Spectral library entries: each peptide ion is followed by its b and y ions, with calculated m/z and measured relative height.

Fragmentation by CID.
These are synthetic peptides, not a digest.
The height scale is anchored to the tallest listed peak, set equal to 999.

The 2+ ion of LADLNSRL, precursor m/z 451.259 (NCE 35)
132.102 ... 10 [y1]
185.128 ... 310 [b2]
245.143 ... 10 [y4++]
288.203 ... 40 [y2]
300.155 ... 240 [b3]
359.198 ... 50 [y6++]
375.235 ... 150 [y3]
385.711 ... 420 [b7++]
394.717 ... 300 [y7++]
413.239 ... 150 [b4]
489.278 ... 460 [y4]
527.282 ... 50 [b5]
602.362 ... 200 [y5]
717.389 ... 999 [y6]
770.416 ... 70 [b7]
788.426 ... 130 [y7]

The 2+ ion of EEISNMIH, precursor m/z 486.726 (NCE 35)
156.077 ... 60 [y1]
259.092 ... 70 [b2]
269.161 ... 180 [y2]
357.684 ... 460 [y6++]
372.177 ... 40 [b3]
400.201 ... 420 [y3]
422.205 ... 10 [y7++]
459.209 ... 30 [b4]
514.244 ... 370 [y4]
601.276 ... 999 [y5]
714.360 ... 180 [y6]

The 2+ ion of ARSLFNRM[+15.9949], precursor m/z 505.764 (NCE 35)
423.241 ... 999 [b7++]
428.262 ... 428 [b4]
575.330 ... 143 [b5]
783.382 ... 285 [y6]

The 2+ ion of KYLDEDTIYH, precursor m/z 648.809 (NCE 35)
292.166 ... 120 [b2]
325.163 ... 10 [b5++]
389.174 ... 10 [y6++]
405.250 ... 140 [b3]
432.224 ... 130 [y3]
433.201 ... 20 [b7++]
503.230 ... 150 [y8++]
520.277 ... 669 [b4]
533.272 ... 689 [y4]
571.274 ... 80 [b9++]
584.761 ... 380 [y9++]
764.346 ... 739 [b6]
777.341 ... 729 [y6]
865.394 ... 100 [b7]
892.368 ... 559 [y7]
1005.452 ... 929 [y8]
1168.516 ... 999 [y9]

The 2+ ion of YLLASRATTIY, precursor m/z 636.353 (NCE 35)
277.155 ... 155 [b2]
295.165 ... 155 [y2]
388.227 ... 14 [b7++]
390.239 ... 113 [b3]
396.213 ... 84 [y3]
438.751 ... 28 [b8++]
441.738 ... 113 [y8++]
461.276 ... 113 [b4]
489.274 ... 535 [b9++]
497.261 ... 422 [y4]
498.280 ... 197 [y9++]
545.816 ... 999 [b10++]
548.308 ... 183 [b5]
554.822 ... 141 [y10++]
568.298 ... 239 [y5]
704.409 ... 113 [b6]
724.399 ... 84 [y6]
775.446 ... 211 [b7]
811.431 ... 225 [y7]
876.494 ... 535 [b8]
882.468 ... 310 [y8]
977.541 ... 591 [b9]
995.552 ... 422 [y9]
1090.625 ... 295 [b10]

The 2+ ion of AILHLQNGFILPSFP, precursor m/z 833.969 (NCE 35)
263.139 ... 30 [y2]
350.171 ... 30 [y3]
447.224 ... 490 [y4]
554.319 ... 30 [b10++]
560.308 ... 160 [y5]
610.861 ... 80 [b11++]
659.388 ... 60 [b12++]
673.392 ... 10 [y6]
676.414 ... 20 [b6]
702.904 ... 50 [b13++]
776.438 ... 480 [b14++]
790.457 ... 20 [b7]
994.547 ... 60 [b9]
1107.631 ... 280 [b10]
1220.715 ... 999 [b11]
1317.768 ... 50 [b12]
1404.800 ... 30 [b13]
1551.868 ... 10 [b14]

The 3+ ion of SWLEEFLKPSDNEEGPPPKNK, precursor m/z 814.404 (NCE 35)
261.156 ... 30 [y2]
274.119 ... 150 [b2]
340.708 ... 50 [y6++]
369.219 ... 70 [y7++]
387.203 ... 70 [b3]
389.251 ... 20 [y3]
433.740 ... 50 [y8++]
486.303 ... 60 [y4]
498.261 ... 50 [y9++]
516.245 ... 40 [b4]
517.271 ... 10 [b8++]
555.283 ... 200 [y10++]
565.798 ... 30 [b9++]
583.356 ... 80 [y5]
612.796 ... 40 [y11++]
645.288 ... 50 [b5]
656.312 ... 160 [y12++]
666.827 ... 30 [b11++]
680.409 ... 230 [y6]
704.839 ... 619 [y13++]
723.849 ... 320 [b12++]
737.430 ... 240 [y7]
768.886 ... 480 [y14++]
788.370 ... 80 [b13++]
792.356 ... 180 [b6]
825.428 ... 100 [y15++]
852.891 ... 20 [b14++]
866.473 ... 80 [y8]
881.402 ... 40 [b15++]
898.963 ... 370 [y16++]
905.440 ... 120 [b7]
929.928 ... 20 [b16++]
963.484 ... 400 [y17++]
995.516 ... 20 [y9]
1028.005 ... 659 [y18++]
1033.535 ... 30 [b8]
1084.547 ... 999 [y19++]
1091.029 ... 40 [b19++]
1109.559 ... 60 [y10]
1130.588 ... 20 [b9]
1148.050 ... 160 [b20++]
1311.618 ... 10 [y12]
1332.647 ... 70 [b11]
1408.670 ... 100 [y13]
1575.733 ... 20 [b13]
1704.775 ... 10 [b14]
1761.797 ... 10 [b15]

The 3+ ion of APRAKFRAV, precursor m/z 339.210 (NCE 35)
189.123 ... 20 [y2]
246.650 ... 80 [y4++]
262.669 ... 90 [b5++]
310.698 ... 20 [y5++]
325.198 ... 30 [b3]
345.224 ... 50 [y3]
346.216 ... 20 [y6++]
396.235 ... 30 [b4]
414.254 ... 50 [b7++]
424.267 ... 160 [y7++]
449.772 ... 40 [b8++]
472.793 ... 999 [y8++]
492.293 ... 280 [y4]
524.330 ... 60 [b5]

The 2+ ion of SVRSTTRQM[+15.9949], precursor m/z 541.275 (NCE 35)
343.209 ... 500 [b3]
394.722 ... 500 [b7++]
450.213 ... 250 [y3]
458.752 ... 999 [b8++]
531.289 ... 500 [b5]
739.340 ... 500 [y6]